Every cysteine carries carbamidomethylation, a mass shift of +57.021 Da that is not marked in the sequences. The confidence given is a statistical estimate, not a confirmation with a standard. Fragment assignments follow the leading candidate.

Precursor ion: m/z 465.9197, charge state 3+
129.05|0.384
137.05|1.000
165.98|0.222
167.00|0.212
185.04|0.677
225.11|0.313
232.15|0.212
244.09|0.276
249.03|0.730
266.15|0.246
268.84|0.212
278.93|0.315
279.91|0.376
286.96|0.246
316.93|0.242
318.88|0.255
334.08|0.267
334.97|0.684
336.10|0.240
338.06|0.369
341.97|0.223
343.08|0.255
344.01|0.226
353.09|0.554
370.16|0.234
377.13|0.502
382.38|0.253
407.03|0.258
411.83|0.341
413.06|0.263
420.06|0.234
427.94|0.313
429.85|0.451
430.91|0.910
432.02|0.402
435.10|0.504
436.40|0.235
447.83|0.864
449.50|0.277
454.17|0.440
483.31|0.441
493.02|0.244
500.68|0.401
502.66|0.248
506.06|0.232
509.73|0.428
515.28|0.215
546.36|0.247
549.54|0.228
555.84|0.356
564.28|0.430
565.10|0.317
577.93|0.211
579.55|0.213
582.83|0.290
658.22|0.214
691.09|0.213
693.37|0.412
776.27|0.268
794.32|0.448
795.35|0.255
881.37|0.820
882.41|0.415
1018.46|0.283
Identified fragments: y1 (185.04) | b2-H2O (232.15) | y3 (435.10) | y8^2 (509.73) | b4 (515.28) | y4 (564.28) | y5 (693.37) | y6 (794.32) | y6+i (795.35) | y7 (881.37) | y7+i (882.41) | y8 (1018.46)
Putative peptide: K[Label:13C(6)15N(2)]LQHSTEEHLR[Label:13C(6)15N(4)]
Confidence: 99%
Modified residues: a heavy SILAC label on K1 and a heavy SILAC label on R11 | Protein match: Tyrosine-protein kinase JAK2 (JAK2, O60674) | Order not shown by the fragments: K1-Q3, H9-L10

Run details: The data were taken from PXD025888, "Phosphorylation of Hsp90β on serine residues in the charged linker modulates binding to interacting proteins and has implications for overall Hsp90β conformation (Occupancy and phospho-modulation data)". Species sampled: Homo sapiens. The instrument in this experiment was Orbitrap Fusion. Low-resolution MS/MS; allow 0.5 m/z on fragment masses.